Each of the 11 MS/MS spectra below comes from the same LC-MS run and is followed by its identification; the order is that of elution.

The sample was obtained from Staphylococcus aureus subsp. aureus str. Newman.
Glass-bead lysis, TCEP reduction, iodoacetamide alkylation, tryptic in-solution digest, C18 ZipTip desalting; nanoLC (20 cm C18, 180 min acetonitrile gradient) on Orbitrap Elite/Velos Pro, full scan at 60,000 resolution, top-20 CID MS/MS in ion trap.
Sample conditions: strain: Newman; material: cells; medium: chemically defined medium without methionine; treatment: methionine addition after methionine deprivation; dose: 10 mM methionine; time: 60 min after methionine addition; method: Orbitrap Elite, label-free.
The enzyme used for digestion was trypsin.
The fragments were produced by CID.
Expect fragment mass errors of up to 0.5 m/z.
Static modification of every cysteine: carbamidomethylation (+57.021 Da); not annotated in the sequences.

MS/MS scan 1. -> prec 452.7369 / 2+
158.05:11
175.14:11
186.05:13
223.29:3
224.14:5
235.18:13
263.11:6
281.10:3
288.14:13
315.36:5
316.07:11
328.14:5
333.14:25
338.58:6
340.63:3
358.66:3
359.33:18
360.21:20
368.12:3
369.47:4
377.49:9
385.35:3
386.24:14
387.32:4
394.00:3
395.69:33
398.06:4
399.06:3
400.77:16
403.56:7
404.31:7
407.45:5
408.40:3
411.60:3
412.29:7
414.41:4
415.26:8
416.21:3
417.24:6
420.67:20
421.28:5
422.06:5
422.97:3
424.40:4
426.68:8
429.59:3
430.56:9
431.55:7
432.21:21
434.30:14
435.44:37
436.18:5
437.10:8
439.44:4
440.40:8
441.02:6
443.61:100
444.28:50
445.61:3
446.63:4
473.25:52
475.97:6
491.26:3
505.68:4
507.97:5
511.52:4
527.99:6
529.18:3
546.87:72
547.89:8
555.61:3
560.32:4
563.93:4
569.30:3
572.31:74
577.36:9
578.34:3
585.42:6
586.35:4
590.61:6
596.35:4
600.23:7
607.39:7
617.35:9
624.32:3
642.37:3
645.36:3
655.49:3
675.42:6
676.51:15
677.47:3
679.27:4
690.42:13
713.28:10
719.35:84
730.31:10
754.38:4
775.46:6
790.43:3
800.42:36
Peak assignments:
| m/z | ion |
|---|---|
| 175.14 | y1 +R |
| 288.14 | y2 +I |
| 359.33 | y3 +A |
| 473.25 | y4 +N |
| 572.31 | y5 +V |
| 719.35 | y6 +M[+15.9949] |
| 360.21 | y6^2 |
| 790.43 | y7 +A |
| 395.69 | y7^2 |
| 186.05 | b2 +NA |
| 333.14 | b3 +M[+15.9949] |
| 432.21 | b4 +V |
| 617.35 | b6 +NA |
| 730.31 | b7 +I |
| 316.07 | b3-17 |
| 600.23 | b6-17 |
| 713.28 | b7-17 |
| 158.05 | a2 or y1-17 |
| 443.61 | p-18^2 |
Ranked matches:
1. NAM[+15.9949]VNAIR [firm, 99%]
Modified residues: oxidation on M3
Explained intensity: 46%
Neutral mass: 903.459 Da
Residues whose order the peaks leave open: none

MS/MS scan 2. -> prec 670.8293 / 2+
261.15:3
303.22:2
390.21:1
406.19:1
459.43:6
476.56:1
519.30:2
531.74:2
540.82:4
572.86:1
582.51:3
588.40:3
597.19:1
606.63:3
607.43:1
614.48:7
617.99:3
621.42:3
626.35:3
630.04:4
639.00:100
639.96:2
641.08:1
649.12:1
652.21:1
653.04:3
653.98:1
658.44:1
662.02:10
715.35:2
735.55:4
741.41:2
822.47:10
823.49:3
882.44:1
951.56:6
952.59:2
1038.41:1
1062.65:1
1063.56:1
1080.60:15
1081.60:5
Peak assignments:
| m/z | ion |
|---|---|
| 459.43 | y4 |
| 735.55 | y6 +FE |
| 822.47 | y7 +S |
| 951.56 | y8 +E |
| 1080.60 | y9 +E |
| 540.82 | y9^2 |
| 614.48 | y10^2 +M[+15.9949] |
| 261.15 | b2 +LM[+15.9949] |
| 882.44 | b7 |
| 662.02 | p-18^2 |
| 823.49 | y7 M+1 |
| 952.59 | y8 M+1 |
| 1081.60 | y9 M+1 |
Ranked matches:
1. LM[+15.9949]EESFEGVKR [firm, 99%]
Modified residues: oxidation on M2
Explained intensity: 33%
Neutral mass: 1339.644 Da
Residues whose order the peaks leave open: F6-E7, G8-R11

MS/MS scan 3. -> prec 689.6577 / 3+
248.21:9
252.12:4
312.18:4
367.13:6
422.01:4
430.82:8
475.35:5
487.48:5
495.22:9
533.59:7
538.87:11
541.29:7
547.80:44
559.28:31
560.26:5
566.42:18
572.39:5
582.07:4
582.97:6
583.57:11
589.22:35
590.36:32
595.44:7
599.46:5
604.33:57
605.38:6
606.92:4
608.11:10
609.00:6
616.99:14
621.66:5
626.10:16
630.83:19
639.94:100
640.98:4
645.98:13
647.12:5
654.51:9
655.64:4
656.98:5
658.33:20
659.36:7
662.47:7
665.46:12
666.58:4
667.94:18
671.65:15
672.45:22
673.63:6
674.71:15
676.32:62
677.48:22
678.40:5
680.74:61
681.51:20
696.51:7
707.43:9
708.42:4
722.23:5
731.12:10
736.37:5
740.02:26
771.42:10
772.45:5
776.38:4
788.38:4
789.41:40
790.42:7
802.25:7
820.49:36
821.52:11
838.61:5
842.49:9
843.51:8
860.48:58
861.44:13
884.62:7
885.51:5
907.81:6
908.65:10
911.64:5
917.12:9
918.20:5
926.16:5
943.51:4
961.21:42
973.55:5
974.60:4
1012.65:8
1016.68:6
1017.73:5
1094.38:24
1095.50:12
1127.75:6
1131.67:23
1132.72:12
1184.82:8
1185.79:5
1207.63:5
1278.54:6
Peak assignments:
| m/z | ion |
|---|---|
| 475.35 | y4 |
| 589.22 | y5 +N |
| 676.32 | y6 +S |
| 789.41 | y7 +L |
| 860.48 | y8 +A |
| 973.55 | y9 +I |
| 926.16 | y16^2 |
| 1094.38 | b9 |
| 547.80 | b9^2 |
| 1207.63 | b10 +I |
| 604.33 | b10^2 |
| 1278.54 | b11 +A |
| 639.94 | b11^2 |
| 696.51 | b12^2 +L |
| 740.02 | b13^2 +S |
| 961.21 | b17^2 |
| 658.33 | y6-18 |
| 771.42 | y7-18 |
| 842.49 | y8-18 |
| 917.12 | y16-18^2 |
| 538.87 | b9-18^2 |
| 630.83 | b11-18^2 |
| 677.48 | y6 M+1 |
| 790.42 | y7 M+1 |
| 861.44 | y8 M+1 |
| 1095.50 | b9 M+1 |
Ranked matches:
1. DTSKEEM[+15.9949]QEIALSNDNVK [firm, 99%]
Modified residues: oxidation on M7
Explained intensity: 48%
Neutral mass: 2065.951 Da
Residues whose order the peaks leave open: D1-T2, S3-E9, D15-V17

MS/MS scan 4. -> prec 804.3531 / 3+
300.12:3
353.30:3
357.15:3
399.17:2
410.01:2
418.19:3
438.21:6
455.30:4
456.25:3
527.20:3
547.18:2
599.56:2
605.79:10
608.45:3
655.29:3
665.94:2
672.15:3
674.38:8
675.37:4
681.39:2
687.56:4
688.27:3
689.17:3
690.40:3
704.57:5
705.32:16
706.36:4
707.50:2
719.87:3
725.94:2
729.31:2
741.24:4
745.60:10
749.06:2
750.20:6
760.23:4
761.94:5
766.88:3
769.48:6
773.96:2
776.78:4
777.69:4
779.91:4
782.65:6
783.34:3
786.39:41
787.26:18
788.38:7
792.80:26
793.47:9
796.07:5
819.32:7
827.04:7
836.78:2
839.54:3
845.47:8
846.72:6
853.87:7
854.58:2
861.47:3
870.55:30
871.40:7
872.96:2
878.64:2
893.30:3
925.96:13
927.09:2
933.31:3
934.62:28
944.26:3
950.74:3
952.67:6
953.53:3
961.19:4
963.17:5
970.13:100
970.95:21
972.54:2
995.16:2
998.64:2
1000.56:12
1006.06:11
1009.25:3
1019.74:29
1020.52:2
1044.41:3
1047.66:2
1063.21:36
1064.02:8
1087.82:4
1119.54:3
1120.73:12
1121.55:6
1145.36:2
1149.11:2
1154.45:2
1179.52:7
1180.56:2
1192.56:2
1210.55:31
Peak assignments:
| m/z | ion |
|---|---|
| 705.32 | y6 |
| 819.32 | y7 +N |
| 933.31 | y8 +N |
| 1179.52 | y10 +DM |
| 300.12 | b3 +NKG |
| 399.17 | b4 +V |
| 674.38 | b13^2 |
| 706.36 | y6 M+1 |
| 1180.56 | y10 M+1 |
Ranked matches:
1. NKGVLDNGSM[+15.9949]TVDMNNPTCGDR [good, 90%]
Modified residues: oxidation on M10
Explained intensity: 7%
Neutral mass: 2410.037 Da
Residues whose order the peaks leave open: N1-G3, L5-V12, P17-R22

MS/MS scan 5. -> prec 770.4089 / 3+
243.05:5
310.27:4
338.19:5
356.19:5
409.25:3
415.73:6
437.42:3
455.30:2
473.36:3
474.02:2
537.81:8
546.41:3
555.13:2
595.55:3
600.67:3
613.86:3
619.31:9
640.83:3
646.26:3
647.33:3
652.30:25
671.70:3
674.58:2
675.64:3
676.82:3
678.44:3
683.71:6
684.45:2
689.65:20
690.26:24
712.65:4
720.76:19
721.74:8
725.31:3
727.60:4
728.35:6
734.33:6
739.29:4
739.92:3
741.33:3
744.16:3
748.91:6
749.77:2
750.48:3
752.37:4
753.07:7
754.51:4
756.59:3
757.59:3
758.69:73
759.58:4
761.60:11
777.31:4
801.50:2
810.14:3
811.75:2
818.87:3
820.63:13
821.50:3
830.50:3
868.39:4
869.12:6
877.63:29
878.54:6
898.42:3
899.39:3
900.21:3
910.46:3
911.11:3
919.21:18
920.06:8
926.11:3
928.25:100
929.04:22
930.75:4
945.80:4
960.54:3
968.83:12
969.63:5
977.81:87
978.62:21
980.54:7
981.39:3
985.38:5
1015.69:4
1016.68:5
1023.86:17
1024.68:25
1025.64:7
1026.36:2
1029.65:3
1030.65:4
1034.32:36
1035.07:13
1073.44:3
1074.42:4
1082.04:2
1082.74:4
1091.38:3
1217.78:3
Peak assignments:
| m/z | ion |
|---|---|
| 830.50 | y7 |
| 720.76 | y12^2 |
| 820.63 | y14^2 +SI |
| 877.63 | y15^2 +N |
| 928.25 | y16^2 +T |
| 619.31 | y16^3 |
| 977.81 | y17^2 +V |
| 1034.32 | y18^2 +I |
| 243.05 | b2 +EL |
| 356.19 | b3 +I |
| 455.30 | b4 +V |
| 919.21 | y16-18^2 |
| 968.83 | y17-18^2 or y17-17^2 |
Ranked matches:
1. ELIVTNSIHLDEDRKPSNTK [firm, 99%]
Modified residues: none
Explained intensity: 38%
Neutral mass: 2308.205 Da
Residues whose order the peaks leave open: E1-L2, S7-I8, H9-D13, R14-K20

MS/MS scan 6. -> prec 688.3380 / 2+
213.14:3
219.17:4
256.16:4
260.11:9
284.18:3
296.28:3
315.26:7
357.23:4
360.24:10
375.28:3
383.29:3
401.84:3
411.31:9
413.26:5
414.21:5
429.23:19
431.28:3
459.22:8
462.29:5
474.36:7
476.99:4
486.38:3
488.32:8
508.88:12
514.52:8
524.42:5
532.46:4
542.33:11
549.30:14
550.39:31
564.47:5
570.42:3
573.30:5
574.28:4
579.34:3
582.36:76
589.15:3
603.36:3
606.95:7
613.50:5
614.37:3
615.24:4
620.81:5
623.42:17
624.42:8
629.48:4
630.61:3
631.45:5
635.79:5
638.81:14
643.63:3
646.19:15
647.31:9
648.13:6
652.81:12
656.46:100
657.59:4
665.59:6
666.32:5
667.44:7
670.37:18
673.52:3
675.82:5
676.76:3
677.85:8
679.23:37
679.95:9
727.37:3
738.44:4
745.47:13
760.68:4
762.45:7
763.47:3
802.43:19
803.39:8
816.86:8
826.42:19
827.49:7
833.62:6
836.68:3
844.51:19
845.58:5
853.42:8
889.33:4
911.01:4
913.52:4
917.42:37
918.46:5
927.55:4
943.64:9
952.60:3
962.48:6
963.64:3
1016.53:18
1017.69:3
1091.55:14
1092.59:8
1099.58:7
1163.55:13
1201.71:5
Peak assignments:
| m/z | ion |
|---|---|
| 550.39 | y4 |
| 802.43 | y6 +DH |
| 917.42 | y7 +D |
| 1016.53 | y8 +V |
| 508.88 | y8^2 |
| 1163.55 | y9 +F |
| 582.36 | y9^2 |
| 638.81 | y10^2 +L |
| 213.14 | b2 +VL |
| 360.24 | b3 +F |
| 826.42 | b7 |
| 1201.71 | b10 +EM[+15.9949]V |
| 670.37 | y5-17 |
| 431.28 | a4 |
| 459.22 | y7^2 or b4 |
| 679.23 | p-18^2 |
| 803.39 | y6 M+1 |
| 827.49 | b7 M+1 |
| 918.46 | y7 M+1 |
| 1017.69 | y8 M+1 |
Ranked matches:
1. VLFVDDHEM[+15.9949]VR [firm, 98%]
Modified residues: oxidation on M9
Explained intensity: 37%
Neutral mass: 1374.661 Da
Residues whose order the peaks leave open: D6-H7, E8-V10

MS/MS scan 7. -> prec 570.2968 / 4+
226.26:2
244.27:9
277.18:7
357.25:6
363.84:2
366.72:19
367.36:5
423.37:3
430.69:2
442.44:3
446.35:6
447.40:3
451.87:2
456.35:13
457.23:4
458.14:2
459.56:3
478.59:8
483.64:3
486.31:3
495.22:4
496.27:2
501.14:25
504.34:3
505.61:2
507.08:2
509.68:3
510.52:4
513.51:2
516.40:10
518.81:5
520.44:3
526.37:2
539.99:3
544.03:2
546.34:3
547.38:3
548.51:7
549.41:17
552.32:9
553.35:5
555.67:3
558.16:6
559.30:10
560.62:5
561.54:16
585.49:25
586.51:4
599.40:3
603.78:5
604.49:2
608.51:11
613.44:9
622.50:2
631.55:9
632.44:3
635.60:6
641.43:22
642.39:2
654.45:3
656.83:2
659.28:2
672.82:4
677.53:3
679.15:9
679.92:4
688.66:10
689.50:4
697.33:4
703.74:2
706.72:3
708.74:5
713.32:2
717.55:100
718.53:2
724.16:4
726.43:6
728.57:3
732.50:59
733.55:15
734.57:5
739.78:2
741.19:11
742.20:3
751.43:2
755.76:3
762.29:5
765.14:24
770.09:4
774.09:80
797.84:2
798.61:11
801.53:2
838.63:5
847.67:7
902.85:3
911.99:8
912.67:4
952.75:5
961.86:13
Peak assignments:
| m/z | ion |
|---|---|
| 244.27 | y2 +PK |
| 456.35 | y4 +VL |
| 585.49 | y5 +E |
| 732.50 | y6 +F |
| 366.72 | y6^2 |
| 486.31 | b4 |
| 599.40 | b5 +I |
| 728.57 | b6 +E |
| 631.55 | b10^2 |
| 717.55 | b12^2 +DG |
| 774.09 | b13^2 +L |
| 516.40 | b13^3 |
| 911.99 | b15^2 +FE |
| 608.51 | b15^3 |
| 765.14 | b13-18^2 |
| 641.43 | y16^3 or b16^3 |
| 961.86 | y16^2 or b16^2 |
| 457.23 | y4 M+1 |
| 586.51 | y5 M+1 |
| 733.55 | y6 M+1 |
Ranked matches:
1. RISEIEKM[+15.9949]EEDGLFEVLPK [firm, 99%]
Modified residues: oxidation on M8
Explained intensity: 54%
Neutral mass: 2277.158 Da
Residues whose order the peaks leave open: R1-E4, K7-E10, D11-G12, V16-L17, P18-K19

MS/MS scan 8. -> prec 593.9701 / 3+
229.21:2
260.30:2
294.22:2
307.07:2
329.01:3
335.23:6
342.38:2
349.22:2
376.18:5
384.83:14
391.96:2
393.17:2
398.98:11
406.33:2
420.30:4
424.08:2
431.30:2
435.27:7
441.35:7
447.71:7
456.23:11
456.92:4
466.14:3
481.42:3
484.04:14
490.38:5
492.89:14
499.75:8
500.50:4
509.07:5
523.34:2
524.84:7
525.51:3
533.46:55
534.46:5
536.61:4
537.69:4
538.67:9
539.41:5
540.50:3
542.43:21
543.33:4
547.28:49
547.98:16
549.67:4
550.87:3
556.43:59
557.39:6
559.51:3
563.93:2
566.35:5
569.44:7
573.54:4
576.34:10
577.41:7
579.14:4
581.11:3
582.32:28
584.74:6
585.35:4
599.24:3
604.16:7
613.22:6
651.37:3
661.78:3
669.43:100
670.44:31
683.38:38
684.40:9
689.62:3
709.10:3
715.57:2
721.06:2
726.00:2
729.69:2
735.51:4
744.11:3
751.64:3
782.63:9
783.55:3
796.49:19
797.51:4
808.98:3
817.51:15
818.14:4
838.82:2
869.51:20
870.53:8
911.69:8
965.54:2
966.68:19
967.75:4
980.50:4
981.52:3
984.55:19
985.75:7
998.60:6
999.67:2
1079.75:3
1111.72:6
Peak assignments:
| m/z | ion |
|---|---|
| 294.22 | y2 +FK |
| 441.35 | y3 +F |
| 669.43 | y5 +LD |
| 782.63 | y6 +L |
| 869.51 | y7 +S |
| 435.27 | y7^2 |
| 984.55 | y8 +D |
| 492.89 | y8^2 |
| 349.22 | b3 +KGY |
| 406.33 | b4 +G |
| 683.38 | b6 +YN |
| 796.49 | b7 +I |
| 398.98 | b7^2 |
| 456.23 | b8^2 +D |
| 998.60 | b9 +S |
| 484.04 | y8-18^2 |
| 547.28 | b10-18^2 |
| 556.43 | y4 or b10^2 |
| 817.51 | b14^2 or y14-18^2 |
| 684.40 | b6 M+1 |
| 783.55 | y6 M+1 |
| 797.51 | b7 M+1 |
| 870.53 | y7 M+1 |
| 999.67 | b9 M+1 |
Ranked matches:
1. KGYGYNIDSLLDFFK [firm, 99%]
Modified residues: none
Explained intensity: 48%
Neutral mass: 1778.888 Da
Residues whose order the peaks leave open: K1-Y3, Y5-N6, L11-D12, F14-K15

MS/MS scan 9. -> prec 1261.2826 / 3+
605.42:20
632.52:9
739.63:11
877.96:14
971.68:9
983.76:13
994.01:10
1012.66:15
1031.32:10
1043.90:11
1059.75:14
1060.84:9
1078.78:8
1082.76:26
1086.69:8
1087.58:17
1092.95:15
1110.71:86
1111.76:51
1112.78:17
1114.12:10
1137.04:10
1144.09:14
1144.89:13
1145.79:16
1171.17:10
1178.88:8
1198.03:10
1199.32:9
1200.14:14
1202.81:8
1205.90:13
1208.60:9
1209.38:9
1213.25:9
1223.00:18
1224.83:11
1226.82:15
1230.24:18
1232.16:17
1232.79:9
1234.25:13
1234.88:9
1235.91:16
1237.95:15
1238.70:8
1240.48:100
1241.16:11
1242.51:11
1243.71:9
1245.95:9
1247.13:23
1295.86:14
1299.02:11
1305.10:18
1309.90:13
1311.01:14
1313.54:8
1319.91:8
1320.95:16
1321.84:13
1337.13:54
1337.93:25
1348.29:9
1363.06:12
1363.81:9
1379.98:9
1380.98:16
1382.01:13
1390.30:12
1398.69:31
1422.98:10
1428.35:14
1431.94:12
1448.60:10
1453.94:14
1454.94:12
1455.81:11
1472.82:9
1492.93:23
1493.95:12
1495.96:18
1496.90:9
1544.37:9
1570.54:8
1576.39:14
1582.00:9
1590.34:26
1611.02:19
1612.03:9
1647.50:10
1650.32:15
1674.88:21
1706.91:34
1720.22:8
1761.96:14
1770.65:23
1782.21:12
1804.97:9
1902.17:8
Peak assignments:
| m/z | ion |
|---|---|
| 632.52 | y5 |
| 1059.75 | y9 |
| 1309.90 | y11 +SY |
| 1380.98 | y12 +A |
| 1495.96 | y13 +D |
| 1611.02 | y14 +D |
| 1145.79 | y20^2 |
| 1337.13 | y24^2 |
| 605.42 | b5 |
| 1110.71 | b9 |
| 1320.95 | b11 +PI |
| 1492.93 | b13 +GD |
| 1086.69 | b19^2 |
| 1082.76 | a9 |
| 1223.00 | y10 or y22-18^2 |
| 1060.84 | y9 M+1 |
| 1111.76 | b9 M+1 |
| 1311.01 | y11 M+1 |
| 1321.84 | b11 M+1 |
| 1382.01 | y12 M+1 |
| 1493.95 | b13 M+1 |
| 1496.90 | y13 M+1 |
| 1612.03 | y14 M+1 |
Ranked matches:
1. RHPVDVCFVPIGDNFTM[+15.9949]GIDDASYAINEFIKPK [good, 90%]
Modified residues: oxidation on M17
Explained intensity: 31%
Neutral mass: 3780.826 Da
Residues whose order the peaks leave open: R1-D5, V6-V9, P10-I11, G12-D13, N14-I19, S23-Y24, A25-E28, F29-K33

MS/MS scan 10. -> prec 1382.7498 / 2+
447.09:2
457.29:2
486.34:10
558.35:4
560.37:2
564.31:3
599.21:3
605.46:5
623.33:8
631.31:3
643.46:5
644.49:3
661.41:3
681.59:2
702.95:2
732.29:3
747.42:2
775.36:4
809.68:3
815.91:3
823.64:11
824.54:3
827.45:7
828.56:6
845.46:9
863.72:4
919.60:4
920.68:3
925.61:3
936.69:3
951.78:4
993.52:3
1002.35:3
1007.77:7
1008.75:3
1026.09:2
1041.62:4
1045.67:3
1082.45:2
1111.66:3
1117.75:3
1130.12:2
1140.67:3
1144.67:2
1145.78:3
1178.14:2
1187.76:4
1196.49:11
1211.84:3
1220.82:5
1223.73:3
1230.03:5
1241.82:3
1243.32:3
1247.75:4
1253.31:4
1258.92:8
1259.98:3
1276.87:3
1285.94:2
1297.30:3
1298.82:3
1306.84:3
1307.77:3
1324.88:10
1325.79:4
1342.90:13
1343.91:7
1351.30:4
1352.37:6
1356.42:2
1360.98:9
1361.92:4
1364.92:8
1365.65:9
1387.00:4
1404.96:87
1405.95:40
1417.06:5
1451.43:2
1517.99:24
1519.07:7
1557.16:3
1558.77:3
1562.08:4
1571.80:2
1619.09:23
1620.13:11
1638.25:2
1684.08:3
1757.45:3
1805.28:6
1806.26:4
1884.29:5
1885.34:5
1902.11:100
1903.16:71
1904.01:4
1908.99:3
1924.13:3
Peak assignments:
| m/z | ion |
|---|---|
| 486.34 | y4 |
| 823.64 | y7 +TVH |
| 936.69 | y8 +I |
| 1007.77 | y9 +A |
| 1220.82 | y11 +NV |
| 1404.96 | y13 +PS |
| 1517.99 | y14 +I |
| 1619.09 | y15 +T |
| 1805.28 | y16 +W |
| 1902.11 | y17 +P |
| 1196.49 | y21^2 |
| 560.37 | b4 |
| 661.41 | b5 +T |
| 863.72 | b7 +TT |
| 1247.75 | b10 +PWT |
| 1360.98 | b11 +I |
| 605.46 | y5-18 |
| 919.60 | y8-17 |
| 1387.00 | y13-18 |
| 1884.29 | y17-18 |
| 643.46 | b5-18 |
| 845.46 | b7-18 |
| 1342.90 | b11-18 |
| 1924.13 | b17-18 |
| 644.49 | b5-18 M+1 |
| 824.54 | y7 M+1 |
| 1008.75 | y9 M+1 |
| 1343.91 | b11-18 M+1 |
| 1361.92 | b11 M+1 |
| 1405.95 | y13 M+1 |
| 1519.07 | y14 M+1 |
| 1620.13 | y15 M+1 |
| 1806.26 | y16 M+1 |
| 1885.34 | y17-18 M+1 |
| 1903.16 | y17 M+1 |
Ranked matches:
1. FIIWTTTPWTIPSNVAITVHPELK [good, 90%]
Modified residues: none
Explained intensity: 69%
Neutral mass: 2763.485 Da
Residues whose order the peaks leave open: F1-I3, P12-S13, N14-V15, T18-H20, P21-K24

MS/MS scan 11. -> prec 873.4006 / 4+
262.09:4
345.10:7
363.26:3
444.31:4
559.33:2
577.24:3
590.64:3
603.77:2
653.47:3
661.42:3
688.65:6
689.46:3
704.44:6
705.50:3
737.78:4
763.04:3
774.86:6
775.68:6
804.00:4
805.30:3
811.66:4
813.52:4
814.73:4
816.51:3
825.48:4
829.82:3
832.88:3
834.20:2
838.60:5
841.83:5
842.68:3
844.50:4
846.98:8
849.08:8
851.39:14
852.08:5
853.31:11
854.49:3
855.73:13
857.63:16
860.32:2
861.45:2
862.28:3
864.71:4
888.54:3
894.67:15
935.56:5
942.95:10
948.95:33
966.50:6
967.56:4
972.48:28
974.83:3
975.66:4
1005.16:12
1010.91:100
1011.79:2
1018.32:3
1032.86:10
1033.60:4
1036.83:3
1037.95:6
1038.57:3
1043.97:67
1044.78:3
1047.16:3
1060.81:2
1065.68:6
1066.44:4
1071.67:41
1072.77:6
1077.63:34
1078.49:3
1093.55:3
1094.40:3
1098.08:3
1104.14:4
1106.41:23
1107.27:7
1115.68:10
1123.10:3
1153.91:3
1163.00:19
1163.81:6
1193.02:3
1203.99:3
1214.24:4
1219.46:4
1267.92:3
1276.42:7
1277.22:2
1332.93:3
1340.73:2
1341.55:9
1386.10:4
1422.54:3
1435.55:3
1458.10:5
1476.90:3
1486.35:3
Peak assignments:
| m/z | ion |
|---|---|
| 704.44 | y5 |
| 838.60 | y14^2 |
| 1032.86 | y17^2 +DCL |
| 1106.41 | y18^2 +F |
| 1163.00 | y19^2 +L |
| 851.39 | y21^3 +NL |
| 1340.73 | y22^2 +E |
| 1010.91 | y25^3 +DAY |
| 1043.97 | y26^3 +V |
| 1077.63 | y27^3 +T |
| 262.09 | b2 +M[+15.9949]N |
| 363.26 | b3 +T |
| 577.24 | b5 +VD |
| 345.10 | b3-18 |
| 972.48 | b16^2 or y24^3 |
| 1115.68 | b28^3 or y28^3 |
| 705.50 | y5 M+1 |
Ranked matches:
1. M[+15.9949]NTVDAYENLLFDCLKGDATNFTHWEELK [firm, 99%]
Modified residues: oxidation on M1
Explained intensity: 43%
Neutral mass: 3489.573 Da
Residues whose order the peaks leave open: M1-N2, A6-Y7, N9-L10, D13-L15, K16-H24, W25-K29